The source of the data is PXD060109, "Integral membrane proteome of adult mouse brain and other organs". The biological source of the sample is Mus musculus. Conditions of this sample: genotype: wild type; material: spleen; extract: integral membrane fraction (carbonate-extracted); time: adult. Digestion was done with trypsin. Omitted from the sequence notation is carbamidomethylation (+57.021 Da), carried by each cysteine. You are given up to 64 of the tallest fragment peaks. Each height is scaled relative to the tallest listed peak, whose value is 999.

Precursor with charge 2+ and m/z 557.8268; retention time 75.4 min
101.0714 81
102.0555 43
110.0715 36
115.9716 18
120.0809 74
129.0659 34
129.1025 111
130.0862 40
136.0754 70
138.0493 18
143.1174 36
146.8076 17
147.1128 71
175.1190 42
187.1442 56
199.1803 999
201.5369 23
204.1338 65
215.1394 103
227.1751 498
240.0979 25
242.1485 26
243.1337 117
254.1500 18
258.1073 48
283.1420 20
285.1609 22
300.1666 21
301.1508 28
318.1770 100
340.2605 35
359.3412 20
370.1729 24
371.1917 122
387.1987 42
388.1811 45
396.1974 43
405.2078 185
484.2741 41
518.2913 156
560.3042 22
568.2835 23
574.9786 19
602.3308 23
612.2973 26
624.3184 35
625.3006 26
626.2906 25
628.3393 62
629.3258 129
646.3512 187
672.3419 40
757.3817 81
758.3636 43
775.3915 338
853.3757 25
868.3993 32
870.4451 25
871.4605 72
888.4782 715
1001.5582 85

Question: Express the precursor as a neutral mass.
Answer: Subtract 1.00728 from the m/z and multiply the result by 2: 1113.639 Da.

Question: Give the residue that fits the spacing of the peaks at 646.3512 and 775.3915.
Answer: gap=129.0403; residue=glutamate (E); residue mass=129.0426

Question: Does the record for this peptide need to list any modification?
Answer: No, none to report.

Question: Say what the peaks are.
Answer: 101.0714 = imm(Q), 102.0555 = imm(E), 129.1025 = y1-H2O, 130.0862 = y1-NH3, 147.1128 = y1, 199.1803 = a2, 204.1338 = y2, 215.1394 = internal IE-CO, 227.1751 = b2, 240.0979 = internal EQ-H2O, 242.1485 = internal QL, 243.1337 = internal IE, 258.1073 = internal EQ, 300.1666 = y3-H2O, 301.1508 = y3-NH3, 318.1770 = y3, 340.2605 = b3, 371.1917 = internal IEQ, 387.1987 = y4-H2O, 388.1811 = y4-NH3, 405.2078 = y4, 484.2741 = internal IIEQ, 518.2913 = y5, 628.3393 = y6-H2O, 629.3258 = y6-NH3, 646.3512 = y6, 757.3817 = y7-H2O, 758.3636 = y7-NH3, 775.3915 = y7, 888.4782 = y8, 1001.5582 = y9

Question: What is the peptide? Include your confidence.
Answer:
1) IIIEQLSNGK (0.99)

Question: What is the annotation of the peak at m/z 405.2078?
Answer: m/z 405.2078 represents y4, namely the last 4 residues (SNGK), charge 1+.

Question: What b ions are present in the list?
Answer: b2 and b3.

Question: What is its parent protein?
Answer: Dolichyl-diphosphooligosaccharide--protein glycosyltransferase 48 kDa subunit (Ddost, O54734), residues 320 to 329.